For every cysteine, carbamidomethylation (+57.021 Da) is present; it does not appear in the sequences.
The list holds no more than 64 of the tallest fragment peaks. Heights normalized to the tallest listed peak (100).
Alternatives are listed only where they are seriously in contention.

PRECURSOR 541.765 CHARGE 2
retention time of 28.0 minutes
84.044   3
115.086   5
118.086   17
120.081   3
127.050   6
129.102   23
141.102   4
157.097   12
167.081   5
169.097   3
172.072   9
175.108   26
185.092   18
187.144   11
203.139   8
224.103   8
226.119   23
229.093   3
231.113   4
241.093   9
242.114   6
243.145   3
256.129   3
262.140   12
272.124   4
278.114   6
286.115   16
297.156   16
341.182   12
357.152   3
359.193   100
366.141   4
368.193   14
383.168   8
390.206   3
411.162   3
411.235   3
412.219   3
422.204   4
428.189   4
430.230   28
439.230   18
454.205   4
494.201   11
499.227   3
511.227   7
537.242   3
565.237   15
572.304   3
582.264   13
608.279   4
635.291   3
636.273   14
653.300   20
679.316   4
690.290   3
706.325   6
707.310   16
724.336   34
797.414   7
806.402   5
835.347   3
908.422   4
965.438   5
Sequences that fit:
1. GGGNPQAAAPSGV	almost certain, 99%
Mods: none
Intensity explained: 80%
Bonds covered: 10 of 12
From protein: ATP-dependent Clp protease proteolytic subunit (KIW84_065795, A0A9D5AAQ2)
Taxon: Pisum sativum
Observed mass: 1081.515 Da
What each peak is:
  84.044 Q-NH3 immonium
  118.086 y1
  141.102 int. AP-CO
  157.097 y2-H2O
  167.081 int. PS-H2O
  169.097 int. AP
  172.072 b3
  175.108 y2
  185.092 int. PS
  224.103 int. PSG-H2O
  226.119 int. PQ
  229.093 int. GGN
  242.114 int. PSG
  256.129 int. APS
  262.140 y3
  286.115 b4
  297.156 int. PQA
  341.182 y4-H2O
  359.193 y4
  366.141 b5-NH3
  368.193 int. PQAA
  383.168 b5
  412.219 y5-H2O
  430.230 y5
  439.230 int. PQAAA
  494.201 b6-NH3
  511.227 b6
  565.237 b7-NH3
  572.304 y7
  582.264 b7
  635.291 b8-H2O
  636.273 b8-NH3
  653.300 b8
  706.325 b9-H2O
  707.310 b9-NH3
  724.336 b9
  797.414 y9
  908.422 b11
  965.438 b12

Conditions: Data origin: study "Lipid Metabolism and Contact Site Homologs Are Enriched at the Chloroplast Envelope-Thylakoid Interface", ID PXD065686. This sample is of Lathyrus oleraceus origin. Sample details: material: chloroplast membrane fraction; extract: sucrose gradient membrane fraction, in-gel tryptic digest. The digesting enzyme was trypsin. Run on Orbitrap Eclipse.